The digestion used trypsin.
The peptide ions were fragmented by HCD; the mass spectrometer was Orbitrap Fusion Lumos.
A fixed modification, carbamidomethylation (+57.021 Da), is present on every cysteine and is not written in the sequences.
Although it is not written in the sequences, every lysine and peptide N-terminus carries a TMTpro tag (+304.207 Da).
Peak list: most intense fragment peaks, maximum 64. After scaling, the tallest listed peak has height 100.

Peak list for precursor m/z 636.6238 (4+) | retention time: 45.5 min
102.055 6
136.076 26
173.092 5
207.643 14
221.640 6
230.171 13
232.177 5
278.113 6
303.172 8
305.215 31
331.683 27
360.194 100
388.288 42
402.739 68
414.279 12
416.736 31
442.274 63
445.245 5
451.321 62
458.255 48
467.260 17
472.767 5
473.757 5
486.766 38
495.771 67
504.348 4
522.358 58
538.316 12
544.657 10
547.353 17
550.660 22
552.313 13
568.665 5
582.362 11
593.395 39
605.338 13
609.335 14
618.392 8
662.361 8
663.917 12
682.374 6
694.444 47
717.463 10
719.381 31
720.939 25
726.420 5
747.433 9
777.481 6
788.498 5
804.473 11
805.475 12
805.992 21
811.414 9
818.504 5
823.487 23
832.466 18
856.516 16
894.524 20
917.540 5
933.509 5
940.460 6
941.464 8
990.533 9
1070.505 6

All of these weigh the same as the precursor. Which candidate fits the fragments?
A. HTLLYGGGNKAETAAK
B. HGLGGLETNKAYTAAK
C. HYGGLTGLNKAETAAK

C

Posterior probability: 0.99
Matched peaks: 360.194 [b4++], 495.771 [b7++], 442.274 [b1], 451.321 [y1], 522.358 [y2], 458.255 [b6-H2O++], 694.444 [y4], 593.395 [y3], 486.766 [b7-H2O++], 719.381 [b4], 305.215 [intact tag], 416.736 [b5++], 331.683 [b3++], 136.076 [immonium Y], 720.939 [y8++], 823.487 [y5], 550.660 [b10+++], 805.992 [y10++], 894.524 [y6], 832.466 [b5], 547.353 [int NK], 467.260 [b6++], 856.516 [y11++], 609.335 [b9++], 552.313 [b8++], 605.338 [b2], 663.917 [y7++], 414.279 [a1], 805.475 [y5-H2O], 804.473 [a5], 717.463 [int GLNK], 747.433 [int NKAE], 990.533 [b7], 662.361 [b3], 303.172 [b2++], 618.392 [int NKA], 221.640 [b1++], 777.481 [y9++], 102.055 [immonium E], 278.113 [int YGG], 933.509 [b6], 173.092 [int TA], 504.348 [y2-H2O]